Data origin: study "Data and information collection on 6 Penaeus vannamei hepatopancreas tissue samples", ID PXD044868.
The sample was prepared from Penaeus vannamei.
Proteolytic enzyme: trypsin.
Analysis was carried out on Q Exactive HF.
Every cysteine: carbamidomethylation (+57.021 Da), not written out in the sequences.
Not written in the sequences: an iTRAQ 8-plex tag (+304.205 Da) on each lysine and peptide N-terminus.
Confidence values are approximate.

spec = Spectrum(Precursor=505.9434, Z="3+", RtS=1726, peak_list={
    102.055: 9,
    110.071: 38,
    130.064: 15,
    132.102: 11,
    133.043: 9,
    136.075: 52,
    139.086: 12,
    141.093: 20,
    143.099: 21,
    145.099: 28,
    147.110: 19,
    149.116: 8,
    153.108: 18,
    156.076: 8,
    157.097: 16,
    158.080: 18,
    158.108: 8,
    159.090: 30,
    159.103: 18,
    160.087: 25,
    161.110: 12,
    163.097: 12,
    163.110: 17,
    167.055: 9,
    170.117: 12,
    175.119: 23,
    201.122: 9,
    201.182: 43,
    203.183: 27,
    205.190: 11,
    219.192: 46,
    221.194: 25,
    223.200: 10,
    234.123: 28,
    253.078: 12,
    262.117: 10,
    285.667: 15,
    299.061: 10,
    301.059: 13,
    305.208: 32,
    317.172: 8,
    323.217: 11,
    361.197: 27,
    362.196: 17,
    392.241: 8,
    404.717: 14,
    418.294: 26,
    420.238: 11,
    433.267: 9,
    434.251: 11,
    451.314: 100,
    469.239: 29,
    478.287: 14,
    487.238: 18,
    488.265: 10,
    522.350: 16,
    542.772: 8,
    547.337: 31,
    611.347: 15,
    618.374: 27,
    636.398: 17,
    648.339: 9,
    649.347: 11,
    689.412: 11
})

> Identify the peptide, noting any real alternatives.
LEAATDCK (90%)

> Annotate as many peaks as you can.
451.314 → y1
611.347 → y2
418.294 → b1
547.337 → b2
618.374 → b3
689.412 → b4
102.055 → Imm-E
133.043 → Imm-C(cam)